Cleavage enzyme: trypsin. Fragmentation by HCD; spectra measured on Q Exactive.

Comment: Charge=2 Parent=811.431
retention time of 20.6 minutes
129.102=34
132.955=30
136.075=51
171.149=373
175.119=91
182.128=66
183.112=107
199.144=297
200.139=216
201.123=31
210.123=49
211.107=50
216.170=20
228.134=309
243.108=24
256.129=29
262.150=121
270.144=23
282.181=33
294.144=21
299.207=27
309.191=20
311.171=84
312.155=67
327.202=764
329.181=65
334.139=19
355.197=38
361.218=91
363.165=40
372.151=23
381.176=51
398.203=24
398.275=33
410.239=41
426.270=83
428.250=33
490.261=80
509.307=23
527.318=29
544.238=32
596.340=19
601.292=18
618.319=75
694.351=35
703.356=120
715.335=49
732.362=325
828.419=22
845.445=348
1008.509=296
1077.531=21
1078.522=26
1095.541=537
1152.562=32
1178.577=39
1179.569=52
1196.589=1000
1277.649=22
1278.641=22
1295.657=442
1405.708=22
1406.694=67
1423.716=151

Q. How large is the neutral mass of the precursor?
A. Take the m/z, subtract 1.00728, multiply what remains by 2, and you get 1620.847 Da.

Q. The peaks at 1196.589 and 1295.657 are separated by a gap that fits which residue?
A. That is a gap of 99.068, so it matches valine (V) (residue mass 99.068).

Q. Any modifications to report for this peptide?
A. No modification to report.

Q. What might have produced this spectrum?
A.
  VVQVTSYINQEVSR: 99%

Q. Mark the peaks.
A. 1196.589 is y10, 327.202 is b3, 1095.541 is y9, 1295.657 is y11, 171.149 is a2, 845.445 is y7, 732.362 is y6, 228.134 is internal VQ, 199.144 is b2, 1008.509 is y8, 200.139 is internal VQ-CO, 1423.716 is y12, 262.150 is y2, 703.356 is y12-H2O(2+), 183.112 is internal VT-H2O, 175.119 is y1, 361.218 is y3, 311.171 is internal QVT-H2O, 426.270 is b4, 490.261 is y4, 618.319 is y5, 1406.694 is y12-NH3, 329.181 is internal QVT, 1179.569 is y10-NH3, 136.075 is imm(Y), 715.335 is y6-NH3, 1178.577 is y10-H2O, 398.275 is a4, 428.250 is internal VQVT, 201.123 is internal VT, 527.318 is b5, 299.207 is a3, 1078.522 is y9-NH3, 243.108 is internal NQ, 372.151 is internal NQE, 509.307 is b5-H2O, 1405.708 is y12-H2O, 1278.641 is y11-NH3, 828.419 is y7-NH3, 1277.649 is y11-H2O, 1077.531 is y9-H2O, 309.191 is b3-H2O, 596.340 is b6-H2O, 601.292 is y5-NH3

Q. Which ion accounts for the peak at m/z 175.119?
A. m/z: 175.119 | Ion: y1 | Description: the last residue (R), charge 1+

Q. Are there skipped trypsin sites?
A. There are none.

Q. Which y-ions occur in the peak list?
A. y1, y2, y3, y4, y5, y6, y7, y8, y9, y10, y11 and y12.

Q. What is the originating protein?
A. TldD protein (tldD, B5Y9Y2, Coprothermobacter proteolyticus), residues 138 to 151.